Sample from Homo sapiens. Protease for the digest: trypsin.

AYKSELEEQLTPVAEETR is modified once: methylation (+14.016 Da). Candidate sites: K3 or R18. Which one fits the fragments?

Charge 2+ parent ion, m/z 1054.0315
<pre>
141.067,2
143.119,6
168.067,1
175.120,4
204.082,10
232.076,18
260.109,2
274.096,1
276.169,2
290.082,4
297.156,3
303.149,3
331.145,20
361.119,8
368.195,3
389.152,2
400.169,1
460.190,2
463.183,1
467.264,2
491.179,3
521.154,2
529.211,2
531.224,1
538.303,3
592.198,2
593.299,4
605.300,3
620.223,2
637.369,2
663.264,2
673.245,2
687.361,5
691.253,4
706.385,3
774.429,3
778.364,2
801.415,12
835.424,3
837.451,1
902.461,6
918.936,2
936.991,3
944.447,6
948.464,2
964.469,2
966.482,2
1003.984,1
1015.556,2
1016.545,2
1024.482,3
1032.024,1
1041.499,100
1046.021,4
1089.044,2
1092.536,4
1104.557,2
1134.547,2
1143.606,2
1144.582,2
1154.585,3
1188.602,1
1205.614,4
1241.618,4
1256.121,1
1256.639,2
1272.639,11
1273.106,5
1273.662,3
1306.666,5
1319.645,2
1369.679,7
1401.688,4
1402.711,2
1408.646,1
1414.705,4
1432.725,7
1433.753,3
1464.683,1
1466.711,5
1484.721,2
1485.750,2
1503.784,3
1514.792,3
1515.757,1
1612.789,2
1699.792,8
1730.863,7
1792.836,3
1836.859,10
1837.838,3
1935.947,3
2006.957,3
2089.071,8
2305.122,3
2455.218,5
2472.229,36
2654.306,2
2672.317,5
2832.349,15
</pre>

site: K3 | peptide: AYK(+14.02)SELEEQLTPVAEETR. A fit to y7 at 801.415, y11 at 1272.639 and y15 at 1730.863 is obtained with K3 and not with R18.

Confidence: 90%
Annotation:
y1 175.120
y2 276.169
b5 593.299
y5 605.300
b6 706.385
y7 801.415
b7 835.424
y8 902.461
y16++ 936.991
b8 964.469
y9 1015.556
b9 1092.536
y10 1143.606
b10-NH3 1188.602
b10 1205.614
y11 1272.639
b11 1306.666
y12 1401.688
b13-NH3 1485.750
y13 1514.792
y15 1730.863